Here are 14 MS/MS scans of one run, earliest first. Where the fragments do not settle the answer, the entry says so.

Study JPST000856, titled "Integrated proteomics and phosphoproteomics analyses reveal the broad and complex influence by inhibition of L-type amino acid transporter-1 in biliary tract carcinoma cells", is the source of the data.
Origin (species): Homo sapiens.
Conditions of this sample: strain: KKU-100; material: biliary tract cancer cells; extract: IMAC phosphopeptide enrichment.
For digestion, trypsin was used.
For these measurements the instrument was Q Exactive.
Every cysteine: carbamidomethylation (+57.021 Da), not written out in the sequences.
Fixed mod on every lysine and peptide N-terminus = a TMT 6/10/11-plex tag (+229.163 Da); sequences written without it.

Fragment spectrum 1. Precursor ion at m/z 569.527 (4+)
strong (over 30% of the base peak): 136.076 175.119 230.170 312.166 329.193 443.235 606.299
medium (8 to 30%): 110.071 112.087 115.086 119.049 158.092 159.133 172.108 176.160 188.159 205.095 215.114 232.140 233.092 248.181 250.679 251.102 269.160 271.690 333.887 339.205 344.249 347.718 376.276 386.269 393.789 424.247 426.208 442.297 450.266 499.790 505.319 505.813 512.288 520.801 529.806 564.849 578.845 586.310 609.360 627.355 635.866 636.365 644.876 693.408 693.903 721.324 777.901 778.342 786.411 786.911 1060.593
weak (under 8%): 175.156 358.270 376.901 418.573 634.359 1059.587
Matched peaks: 112.087 [imm(R-NH3)]; 136.076 [imm(Y)]; 158.092 [y1-NH3+]; 175.119 [y1+]; 215.114 [y2-NH3+]; 230.170 [tag ion]; 232.140 [y2+]; 312.166 [y3-NH3+]; 329.193 [y3+]; 386.269 [b1+]; 426.208 [y4-NH3+]; 442.297 [b4-H3PO4++]; 443.235 [y4+]; 578.845 [b7-H3PO4++]; 606.299 [y5+]; 635.866 [b8-H3PO4++]; 636.365 [b8-H3PO4++ 13C]; 721.324 [y6+]; 778.342 [y7+]; 786.411 [b11-H3PO4++]; 786.911 [b11-H3PO4++ 13C]
Possible sequences:
- RKAS[+79.9663]GSENEGDYNPGR: 0.90
- RKASGS[+79.9663]ENEGDYNPGR: 0.05
Too few site-determining ions to place the modification firmly.
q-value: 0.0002 | Protein match: DNA topoisomerase 2-beta (TOP2B, Q02880) | Residues whose order the peaks leave open: K2-E9

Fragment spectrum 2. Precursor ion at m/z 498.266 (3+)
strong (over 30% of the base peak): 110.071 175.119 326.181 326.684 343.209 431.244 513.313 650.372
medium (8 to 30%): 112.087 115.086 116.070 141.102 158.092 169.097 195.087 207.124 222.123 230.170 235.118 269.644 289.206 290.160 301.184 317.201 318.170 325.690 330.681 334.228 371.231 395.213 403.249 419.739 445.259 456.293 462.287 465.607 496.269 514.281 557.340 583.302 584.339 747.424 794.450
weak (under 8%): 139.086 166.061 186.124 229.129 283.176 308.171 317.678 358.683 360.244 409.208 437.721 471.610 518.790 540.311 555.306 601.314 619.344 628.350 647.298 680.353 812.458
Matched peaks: 112.087 [imm(R-NH3)]; 158.092 [y1-NH3+]; 175.119 [y1+]; 229.129 [y2-NH3+]; 230.170 [tag ion]; 289.206 [a1+]; 317.201 [b1+]; 330.681 [y6++]; 513.313 [y5+]
Possible sequences:
- SCGVISM[+15.9949]PVAAR: 0.90
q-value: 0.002 | Protein match: Trafficking protein particle complex subunit 10 (TRAPPC10, P48553) | Residues whose order the peaks leave open: C2-S6, P8-A11

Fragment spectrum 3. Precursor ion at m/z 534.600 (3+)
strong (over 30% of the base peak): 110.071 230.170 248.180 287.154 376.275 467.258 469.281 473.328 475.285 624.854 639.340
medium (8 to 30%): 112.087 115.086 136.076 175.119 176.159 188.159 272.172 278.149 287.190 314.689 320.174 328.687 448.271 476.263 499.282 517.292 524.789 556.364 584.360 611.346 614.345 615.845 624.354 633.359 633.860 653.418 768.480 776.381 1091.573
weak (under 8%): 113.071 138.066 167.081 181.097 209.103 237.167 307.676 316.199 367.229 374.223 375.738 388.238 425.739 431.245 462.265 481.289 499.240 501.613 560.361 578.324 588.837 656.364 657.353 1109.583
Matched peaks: 112.087 [imm(R-NH3)]; 230.170 [tag ion]; 237.167 [y2++]; 287.190 [b1+]; 328.687 [b5-H3PO4++]; 374.223 [b2+]; 375.738 [y5-H3PO4++]; 376.275 [y1+]; 425.739 [b7-H3PO4++]; 431.245 [b3+]; 473.328 [y2+]; 556.364 [y3-H3PO4+]; 653.418 [y4-H3PO4+]; 656.364 [b5-H3PO4+]
Possible sequences:
- GSGS[+79.9663]RPPT[+79.9663]PK: 0.99
Protein match: Serine/threonine-protein kinase VRK3 (VRK3, Q8IV63) | Residues whose order the peaks leave open: S4-T8

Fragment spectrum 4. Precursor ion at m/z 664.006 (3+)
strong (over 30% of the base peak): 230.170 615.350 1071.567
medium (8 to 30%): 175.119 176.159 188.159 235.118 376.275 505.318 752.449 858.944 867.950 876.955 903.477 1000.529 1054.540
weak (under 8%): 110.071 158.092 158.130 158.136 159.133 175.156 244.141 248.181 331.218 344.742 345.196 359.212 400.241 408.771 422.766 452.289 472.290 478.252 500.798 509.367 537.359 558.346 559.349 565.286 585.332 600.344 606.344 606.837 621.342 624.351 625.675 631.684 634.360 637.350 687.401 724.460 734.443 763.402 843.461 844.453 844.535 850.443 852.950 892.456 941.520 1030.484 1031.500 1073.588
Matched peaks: 230.170 [tag ion]; 331.218 [a1+]; 359.212 [b1+]; 376.275 [y1+]; 422.766 [b3++]; 500.798 [b5-H3PO4++]; 505.318 [y2+]; 634.360 [y3+]; 763.402 [y4+]; 844.535 [b3+]
Possible sequences:
- EKQSS[+79.9663]EEEEK: 0.50
- EKQS[+79.9663]SEEEEK: 0.40
Too few site-determining ions to place the modification firmly.
Protein match: Zinc transporter SLC39A7 (SLC39A7, Q92504)

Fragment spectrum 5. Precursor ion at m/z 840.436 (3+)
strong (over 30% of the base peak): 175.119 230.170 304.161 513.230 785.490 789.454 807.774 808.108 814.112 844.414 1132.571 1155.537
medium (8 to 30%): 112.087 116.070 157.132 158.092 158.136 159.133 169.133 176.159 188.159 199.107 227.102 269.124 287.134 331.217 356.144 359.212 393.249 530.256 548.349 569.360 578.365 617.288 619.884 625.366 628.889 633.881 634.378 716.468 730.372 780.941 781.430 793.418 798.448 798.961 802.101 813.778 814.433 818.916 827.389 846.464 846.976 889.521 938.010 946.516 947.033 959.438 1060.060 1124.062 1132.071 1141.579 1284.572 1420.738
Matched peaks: 112.087 [imm(R-NH3)]; 158.092 [y1-NH3+]; 175.119 [y1+]; 199.107 [int(EP-CO)]; 227.102 [int(EP)]; 230.170 [tag ion]; 287.134 [y2-NH3+]; 304.161 [y2+]; 331.217 [a1+]; 356.144 [int(PEE)]; 359.212 [b1+]; 393.249 [b3-H3PO4++]; 513.230 [y4-NH3+]; 530.256 [y4+]; 569.360 [b6-H3PO4++]; 617.288 [y5+]; 633.881 [b7-H3PO4++]; 634.378 [b7-H3PO4++ 13C]; 716.468 [b2+]; 730.372 [y6+]; 785.490 [b3-H3PO4+]; 789.454 [b10-H3PO4++]; 807.774 [parent-H3PO4+++]; 808.108 [parent-H3PO4+++ 13C]; 818.916 [y14++]; 827.389 [y7-NH3+]; 844.414 [y7+]; 959.438 [y8+]
Possible sequences:
- EKS[+79.9663]PVREPVDNLSPEER: 0.99
Protein match: Probable RNA-binding protein 23 (RBM23, Q86U06) | Residues whose order the peaks leave open: P4-V9, P14-E15

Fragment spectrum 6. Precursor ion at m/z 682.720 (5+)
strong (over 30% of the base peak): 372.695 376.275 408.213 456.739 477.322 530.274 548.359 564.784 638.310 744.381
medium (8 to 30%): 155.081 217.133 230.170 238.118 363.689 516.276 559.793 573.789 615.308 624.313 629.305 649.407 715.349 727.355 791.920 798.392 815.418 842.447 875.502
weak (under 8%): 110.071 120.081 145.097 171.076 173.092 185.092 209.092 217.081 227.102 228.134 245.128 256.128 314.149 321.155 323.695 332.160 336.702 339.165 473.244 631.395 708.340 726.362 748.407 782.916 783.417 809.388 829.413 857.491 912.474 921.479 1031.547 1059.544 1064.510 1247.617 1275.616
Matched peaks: 120.081 [imm(F)]; 145.097 [int(TA-CO)]; 155.081 [int(PG)]; 173.092 [int(TA)]; 185.092 [int(PS)]; 209.092 [int(EP-H2O)]; 217.081 [int(SE)]; 217.133 [int(PF-CO)]; 227.102 [int(EP)]; 230.170 [tag ion]; 238.118 [int(PGT-H2O)]; 245.128 [int(PF)]; 256.128 [int(PGT)]; 314.149 [int(PFS-H2O)]; 332.160 [int(PFS)]; 363.689 [b5-H2O++]; 372.695 [b5++]; 376.275 [y1+]; 408.213 [b6++]; 456.739 [b7++]; 477.322 [y2+]; 516.276 [y8-H3PO4++]; 530.274 [b8++]; 548.359 [y3+]; 564.784 [b9-H2O++]; 573.789 [b9++]; 629.305 [b10-H2O++]; 631.395 [y4-H2O+]; 638.310 [b10++]; 649.407 [y4+]; 715.349 [b12++]; 727.355 [b5-NH3+]; 744.381 [b5+]; 798.392 [b6-NH3+]; 815.418 [b6+]; 857.491 [y6-H2O+]; 875.502 [y6+]; 912.474 [b7+]; 1031.547 [y8-H3PO4+]; 1059.544 [b8+]; 1247.617 [a10+]; 1275.616 [b10+]
Possible sequences:
- RGEGDAPFSEPGTTS[+79.9663]TQRPSS[+79.9663]PETATK: 0.20
- RGEGDAPFSEPGTTST[+79.9663]QRPSS[+79.9663]PETATK: 0.15
- RGEGDAPFSEPGTT[+79.9663]STQRPSS[+79.9663]PETATK: 0.15
- RGEGDAPFSEPGT[+79.9663]TSTQRPSS[+79.9663]PETATK: 0.10
Too few site-determining ions to place the modification firmly.

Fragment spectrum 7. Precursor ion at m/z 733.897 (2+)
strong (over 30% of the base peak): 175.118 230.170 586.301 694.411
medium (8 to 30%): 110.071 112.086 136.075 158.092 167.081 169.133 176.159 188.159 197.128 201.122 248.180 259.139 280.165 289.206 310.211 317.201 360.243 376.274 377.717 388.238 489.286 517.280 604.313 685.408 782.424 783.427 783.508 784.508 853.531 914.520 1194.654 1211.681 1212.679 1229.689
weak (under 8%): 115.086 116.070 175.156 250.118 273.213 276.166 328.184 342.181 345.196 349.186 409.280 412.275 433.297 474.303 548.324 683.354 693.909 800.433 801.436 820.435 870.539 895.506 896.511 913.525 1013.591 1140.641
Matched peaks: 112.086 [imm(R-NH3)]; 158.092 [y1-NH3+]; 175.118 [y1+]; 230.170 [tag ion]; 259.139 [y2-NH3+]; 276.166 [y2+]; 289.206 [a1+]; 310.211 [int(PVL)]; 317.201 [b1+]; 360.243 [a2+]; 388.238 [b2+]; 409.280 [int(PVLV)]; 474.303 [y4+]; 489.286 [a3+]; 517.280 [b3+]; 586.301 [b4-H3PO4+]; 683.354 [b5-H3PO4+]; 782.424 [b6-H3PO4+]; 783.508 [y7+]; 895.506 [b7-H3PO4+]; 896.511 [b7-H3PO4+ 13C]
Possible sequences:
- SAES[+79.9663]PVLVVTR: 0.99
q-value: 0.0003 | Protein match: Zinc finger protein 407 (ZNF407, Q9C0G0) | Residues whose order the peaks leave open: P5-L7

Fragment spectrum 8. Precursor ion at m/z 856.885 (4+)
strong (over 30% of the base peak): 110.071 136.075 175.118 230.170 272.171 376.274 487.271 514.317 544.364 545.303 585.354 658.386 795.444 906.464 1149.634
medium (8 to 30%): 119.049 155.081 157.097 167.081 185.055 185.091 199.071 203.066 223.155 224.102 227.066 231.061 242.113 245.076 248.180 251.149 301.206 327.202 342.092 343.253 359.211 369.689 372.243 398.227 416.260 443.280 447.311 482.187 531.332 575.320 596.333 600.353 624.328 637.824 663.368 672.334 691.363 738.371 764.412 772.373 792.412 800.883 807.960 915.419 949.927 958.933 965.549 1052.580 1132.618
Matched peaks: 110.071 [imm(H)]; 136.075 [imm(Y)]; 157.097 [int(PS-CO)]; 167.081 [int(PS-H2O)]; 175.118 [y1+]; 185.055 [int(DS-H2O)]; 185.091 [int(PS)]; 203.066 [int(DS)]; 223.155 [int(IH-CO)]; 224.102 [int(PSG-H2O)]; 230.170 [tag ion]; 242.113 [int(PSG)]; 251.149 [int(IH)]; 359.211 [b1+]; 369.689 [b4++]; 398.227 [y6++]; 416.260 [y3+]; 487.271 [b2+]; 545.303 [y4+]; 575.320 [y10++]; 596.333 [a3+]; 624.328 [b3+]; 637.824 [b9-H3PO4++]; 658.386 [y5+]; 691.363 [y12-H3PO4++]; 738.371 [b4+]; 795.444 [y6+]; 906.464 [b6-H3PO4+]; 965.549 [y8+]; 1052.580 [y9+]; 1132.618 [y10-NH3+]; 1149.634 [y10+]
Possible sequences:
- EQHNVS[+79.9663]PRDSAEGNDS[+79.9663]YPSGIHLELQR: 0.80
- EQHNVS[+79.9663]PRDS[+79.9663]AEGNDSYPSGIHLELQR: 0.10
- EQHNVS[+79.9663]PRDSAEGNDSY[+79.9663]PSGIHLELQR: 0.05
Too few site-determining ions to place the modification firmly.
Protein match: Sulfate transporter (SLC26A2, P50443)

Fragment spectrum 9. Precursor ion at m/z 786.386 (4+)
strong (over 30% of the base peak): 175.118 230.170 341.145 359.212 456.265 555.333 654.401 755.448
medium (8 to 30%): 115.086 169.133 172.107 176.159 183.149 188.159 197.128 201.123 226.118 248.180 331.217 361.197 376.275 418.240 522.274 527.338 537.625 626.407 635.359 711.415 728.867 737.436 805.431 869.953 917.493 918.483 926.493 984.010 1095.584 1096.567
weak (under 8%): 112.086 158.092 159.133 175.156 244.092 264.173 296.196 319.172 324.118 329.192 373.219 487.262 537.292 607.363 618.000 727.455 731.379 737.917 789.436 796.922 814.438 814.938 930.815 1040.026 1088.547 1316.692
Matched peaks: 112.086 [imm(R-NH3)]; 158.092 [y1-NH3+]; 169.133 [int(PV-CO)]; 175.118 [y1+]; 197.128 [int(PV)]; 201.123 [int(VT)]; 226.118 [int(PQ)]; 230.170 [tag ion]; 244.092 [int(QD)]; 296.196 [int(PVV)]; 319.172 [y3+]; 331.217 [a1+]; 341.145 [int(PQD)]; 359.212 [b1+]; 418.240 [y4+]; 456.265 [b2+]; 487.262 [y5-H3PO4+]; 527.338 [a3+]; 555.333 [b3+]; 626.407 [a4+]; 654.401 [b4+]; 727.455 [a5+]; 737.436 [b5-H2O+]; 755.448 [b5+]; 1095.584 [b8+]
Possible sequences:
- EPVVTPQDLEGPGRAES[+79.9663]KES[+79.9663]VGSR: 0.90
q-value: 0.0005 | Protein match: Microtubule-associated protein 1S (MAP1S, Q66K74) | Residues whose order the peaks leave open: P6-D8, L9-S20, G22-S23

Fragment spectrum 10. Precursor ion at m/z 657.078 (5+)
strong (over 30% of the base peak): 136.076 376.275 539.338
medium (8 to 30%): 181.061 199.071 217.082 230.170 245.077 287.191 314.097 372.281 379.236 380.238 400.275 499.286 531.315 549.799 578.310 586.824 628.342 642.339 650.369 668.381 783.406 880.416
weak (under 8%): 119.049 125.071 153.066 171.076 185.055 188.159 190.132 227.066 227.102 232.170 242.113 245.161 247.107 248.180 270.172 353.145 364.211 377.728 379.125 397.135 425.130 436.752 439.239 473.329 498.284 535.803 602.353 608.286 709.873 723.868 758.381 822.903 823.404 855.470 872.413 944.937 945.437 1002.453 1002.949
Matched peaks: 136.076 [imm(Y)]; 199.071 [int(DT-H2O)]; 217.082 [int(DT)]; 227.066 [int(ED-H2O)]; 227.102 [int(PE)]; 230.170 [tag ion]; 245.077 [int(ED)]; 270.172 [y2++]; 287.191 [b1+]; 372.281 [a2+]; 376.275 [y1+]; 400.275 [b2+]; 436.752 [b7++]; 531.315 [b3+]; 539.338 [y2+]; 549.799 [b9++]; 578.310 [b10++]; 602.353 [b4+]; 642.339 [b11++]; 650.369 [y3-H2O+]; 668.381 [y3+]; 723.868 [b12++]; 758.381 [b13-H3PO4++]; 783.406 [y4+]; 822.903 [b14-H3PO4++]; 823.404 [b14-H3PO4++ 13C]; 855.470 [b7-NH3+]; 880.416 [b15-H3PO4++]; 944.937 [b16-H3PO4++]; 945.437 [b16-H3PO4++ 13C]; 1002.453 [b17-H3PO4++]; 1002.949 [b17-H3PO4++ 13C]
Possible sequences:
- GLMAGGRPEGQYS[+79.9663]EDEDTDT[+79.9663]DEYK: 0.50
- GLMAGGRPEGQYS[+79.9663]EDEDT[+79.9663]DTDEYK: 0.50
Too few site-determining ions to place the modification firmly.
Protein match: Chaperone Ric-8A (RIC8A, Q9NPQ8)

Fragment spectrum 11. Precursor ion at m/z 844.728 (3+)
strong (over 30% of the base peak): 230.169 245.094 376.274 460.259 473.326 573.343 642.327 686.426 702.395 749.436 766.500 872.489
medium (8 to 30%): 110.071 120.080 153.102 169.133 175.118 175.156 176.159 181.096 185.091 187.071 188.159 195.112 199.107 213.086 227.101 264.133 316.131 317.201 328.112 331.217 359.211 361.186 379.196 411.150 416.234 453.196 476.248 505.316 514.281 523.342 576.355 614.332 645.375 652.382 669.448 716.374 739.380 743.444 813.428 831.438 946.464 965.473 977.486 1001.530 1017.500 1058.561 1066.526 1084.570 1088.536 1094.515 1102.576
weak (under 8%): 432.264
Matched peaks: 230.169 [tag ion]; 316.131 [int(PM[+15.9949]A)]; 331.217 [b1+]; 376.274 [y1+]; 432.264 [a2+]; 460.259 [b2+]; 505.316 [y2+]; 573.343 [b3+]; 576.355 [y3+]; 645.375 [y4-H3PO4+]; 686.426 [b4+]; 702.395 [y5-H3PO4+]; 743.444 [b5+]; 831.438 [y6-H3PO4+]; 872.489 [b6+]; 946.464 [y7-H3PO4+]; 1001.530 [b7+]; 1017.500 [y8-H3PO4+]; 1084.570 [b8-H2O+]; 1088.536 [y9-H3PO4+]; 1102.576 [b8+]
Possible sequences:
- TELLGEETPM[+15.9949]AADEGS[+79.9663]AEK: 0.90
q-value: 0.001 | Protein match: Histone-lysine N-methyltransferase EHMT1 (EHMT1, Q9H9B1) | Residues whose order the peaks leave open: P9-S16

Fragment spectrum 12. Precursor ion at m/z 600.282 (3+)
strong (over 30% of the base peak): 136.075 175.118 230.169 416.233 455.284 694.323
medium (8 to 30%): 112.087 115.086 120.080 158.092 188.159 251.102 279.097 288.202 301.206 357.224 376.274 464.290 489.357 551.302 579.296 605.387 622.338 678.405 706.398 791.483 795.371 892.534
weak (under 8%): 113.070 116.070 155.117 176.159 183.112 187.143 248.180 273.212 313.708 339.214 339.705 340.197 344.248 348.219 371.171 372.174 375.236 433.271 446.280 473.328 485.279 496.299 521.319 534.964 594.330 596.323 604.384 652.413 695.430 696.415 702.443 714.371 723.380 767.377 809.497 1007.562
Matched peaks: 112.087 [imm(R-NH3)]; 136.075 [imm(Y)]; 158.092 [y1-NH3+]; 175.118 [y1+]; 230.169 [tag ion]; 251.102 [int(DY-CO)]; 273.212 [a1+]; 279.097 [int(DY)]; 288.202 [y2+]; 301.206 [b1+]; 313.708 [y5-H3PO4++]; 357.224 [y3-H3PO4+]; 416.233 [b2+]; 551.302 [a3+]; 579.296 [b3+]; 694.323 [b4+]; 767.377 [a5+]; 795.371 [b5+]
Possible sequences:
- ADYDTLS[+79.9663]LRS[+79.9663]LR: 0.98
Protein match: Plakophilin-3 (PKP3, Q9Y446) | Residues whose order the peaks leave open: L6-S10

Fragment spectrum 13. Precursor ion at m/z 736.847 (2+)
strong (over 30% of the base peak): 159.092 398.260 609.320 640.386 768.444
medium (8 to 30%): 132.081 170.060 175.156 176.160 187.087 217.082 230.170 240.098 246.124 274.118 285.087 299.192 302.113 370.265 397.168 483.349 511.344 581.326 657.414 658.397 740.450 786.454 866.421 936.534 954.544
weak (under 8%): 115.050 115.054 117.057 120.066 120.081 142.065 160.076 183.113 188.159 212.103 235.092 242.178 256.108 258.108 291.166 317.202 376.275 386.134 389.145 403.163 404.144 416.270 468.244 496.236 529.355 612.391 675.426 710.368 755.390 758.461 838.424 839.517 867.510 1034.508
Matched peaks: 120.066 [y1+]; 159.092 [imm(W)]; 217.082 [y2-H2O+]; 230.170 [tag ion]; 235.092 [y2+]; 240.098 [int(EQ-H2O)]; 246.124 [int(SW-CO)]; 256.108 [int(SW-H2O)]; 258.108 [int(EQ)]; 274.118 [int(SW)]; 302.113 [int(WD)]; 389.145 [int(SWD)]; 397.168 [b1+]; 398.260 [b2-H3PO4+]; 403.163 [y3-H2O+]; 468.244 [a2+]; 496.236 [b2+]; 511.344 [b3-H3PO4+]; 581.326 [a3+]; 609.320 [b3+]; 640.386 [b4-H3PO4+]; 768.444 [b5-H3PO4+]; 838.424 [a5+]; 866.421 [b5+]; 867.510 [b6-H3PO4+]; 954.544 [b7-H3PO4+]; 1034.508 [b7-H2O+]
Possible sequences:
- S[+79.9663]VIEQVSWDT: 0.99
Protein match: Myosin phosphatase Rho-interacting protein (MPRIP, Q6WCQ1) | Residues whose order the peaks leave open: E4-Q5, V6-W8

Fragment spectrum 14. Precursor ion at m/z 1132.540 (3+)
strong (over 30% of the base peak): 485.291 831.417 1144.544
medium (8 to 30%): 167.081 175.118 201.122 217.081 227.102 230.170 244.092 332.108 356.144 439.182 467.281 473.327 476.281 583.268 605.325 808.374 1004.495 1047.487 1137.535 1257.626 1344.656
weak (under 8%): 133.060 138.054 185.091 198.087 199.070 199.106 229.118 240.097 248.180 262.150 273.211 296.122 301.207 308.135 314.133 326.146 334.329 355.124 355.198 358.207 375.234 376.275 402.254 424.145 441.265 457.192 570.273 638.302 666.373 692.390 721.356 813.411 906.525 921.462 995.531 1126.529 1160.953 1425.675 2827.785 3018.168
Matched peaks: 167.081 [int(PS-H2O)]; 175.118 [y1+]; 185.091 [int(PS)]; 199.070 [int(TD-H2O)]; 199.106 [int(EP-CO)]; 201.122 [int(SL)]; 217.081 [int(TD)]; 227.102 [int(EP)]; 229.118 [int(DL)]; 230.170 [tag ion]; 244.092 [int(DQ)]; 262.150 [y2+]; 273.211 [a1+]; 296.122 [int(PSE-H2O)]; 301.207 [b1+]; 314.133 [int(PSE)]; 332.108 [int(SED)]; 356.144 [int(EPE)]; 358.207 [y3-NH3+]; 375.234 [y3+]; 402.254 [b2+]; 457.192 [int(PEET)]; 476.281 [y4+]; 485.291 [b3-H3PO4+]; 570.273 [int(PEETL)]; 583.268 [b3+]; 605.325 [y5+]; 808.374 [b5+]; 813.411 [y7-H2O+]; 831.417 [y7+]; 921.462 [b6+]; 1004.495 [b7-H2O+]; 1047.487 [y9+]; 1126.529 [parent-H2O+++]; 1137.535 [b8+]; 1144.544 [y10+]; 1257.626 [y11+]; 1344.656 [y12+]
Possible sequences:
- ATT[+79.9663]PQLTDVSEDLDQQSLPSEPEETLSR: 0.98
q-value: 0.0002 | Protein match: Reticulophagy regulator 2 (RETREG2, Q8NC44) | Residues whose order the peaks leave open: P4-Q5, T7-D8, V9-Q16, S20-E21, P22-E23